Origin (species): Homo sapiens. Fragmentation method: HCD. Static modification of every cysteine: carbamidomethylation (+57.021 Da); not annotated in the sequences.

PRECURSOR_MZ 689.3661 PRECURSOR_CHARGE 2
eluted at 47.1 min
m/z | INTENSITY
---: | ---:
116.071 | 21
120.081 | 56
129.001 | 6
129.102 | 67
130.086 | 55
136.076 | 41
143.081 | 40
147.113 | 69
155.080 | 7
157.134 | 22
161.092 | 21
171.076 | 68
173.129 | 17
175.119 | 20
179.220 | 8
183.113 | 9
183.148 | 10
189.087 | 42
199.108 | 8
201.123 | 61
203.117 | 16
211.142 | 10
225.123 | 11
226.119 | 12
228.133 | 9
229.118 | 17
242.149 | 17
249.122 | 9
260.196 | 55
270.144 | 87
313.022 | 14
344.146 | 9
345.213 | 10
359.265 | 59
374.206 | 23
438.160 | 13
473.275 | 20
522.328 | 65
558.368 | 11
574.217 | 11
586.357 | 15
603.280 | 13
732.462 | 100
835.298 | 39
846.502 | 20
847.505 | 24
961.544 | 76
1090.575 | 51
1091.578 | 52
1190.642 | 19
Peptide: STVEDNPLYVLK
Assignment confidence: secure
Also possible: none found
Modifications: none | Chemical formula: C62H100N14O21 | Calculated monoisotopic mass: 1376.7187 Da | Explained intensity: 68% | Cleavages seen: 8 of 11 | Neutral mass: 1376.718 Da | Order taken from the database: S1-T2, E4-D5, P7-L8
Fragment assignments: 147.113 = y1 | 260.196 = y2 | 359.265 = y3 | 522.328 = y4 | 732.462 = y6 | 846.502 = y7 | 1090.575 = y9 | 189.087 = b2 | 129.102 = y1-H2O | 130.086 = y1-NH3 | 171.076 = b2-H2O | 270.144 = b3-H2O | 161.092 = a2 | 173.129 = int(TV-CO) | 183.113 = int(TV-H2O) | 183.148 = int(PL-CO) | 201.123 = int(TV) | 211.142 = int(PL) | 229.118 = int(VE) | 344.146 = int(VED) | 374.206 = int(PLY) | 473.275 = int(PLYV) | 586.357 = int(PLYVL) | 136.076 = imm(Y) | 1091.578 = y9 isotope